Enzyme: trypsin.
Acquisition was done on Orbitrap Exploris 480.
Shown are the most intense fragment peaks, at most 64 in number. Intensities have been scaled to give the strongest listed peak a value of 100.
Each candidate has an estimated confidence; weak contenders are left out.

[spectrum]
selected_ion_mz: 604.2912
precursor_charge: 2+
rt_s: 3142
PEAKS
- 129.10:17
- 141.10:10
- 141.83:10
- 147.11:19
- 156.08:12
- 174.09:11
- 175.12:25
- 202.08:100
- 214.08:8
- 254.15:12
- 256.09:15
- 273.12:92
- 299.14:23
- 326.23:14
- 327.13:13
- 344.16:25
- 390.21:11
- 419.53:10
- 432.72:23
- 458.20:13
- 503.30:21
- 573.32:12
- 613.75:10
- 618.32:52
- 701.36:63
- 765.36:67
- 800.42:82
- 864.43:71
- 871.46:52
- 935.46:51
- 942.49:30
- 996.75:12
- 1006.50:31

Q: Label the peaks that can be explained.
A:
174.09  a2
175.12  y1
202.08  b2
256.09  b3-NH3
273.12  b3
327.13  b4-NH3
344.16  b4
390.21  y3
432.72  y7²⁺
503.30  y4
618.32  y5
701.36  y6-CH4SO
765.36  y6
864.43  y7
935.46  y8
1006.50  y9

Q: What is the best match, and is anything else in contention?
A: SNAAVM(ox)DLQSR
Confidence: 0.99

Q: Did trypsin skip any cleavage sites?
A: Zero.

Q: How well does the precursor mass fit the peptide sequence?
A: theoretical_mz=604.2904; error=+1.3 ppm.

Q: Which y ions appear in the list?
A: y1, y3, y4, y5, y6, y7, y8 and y9.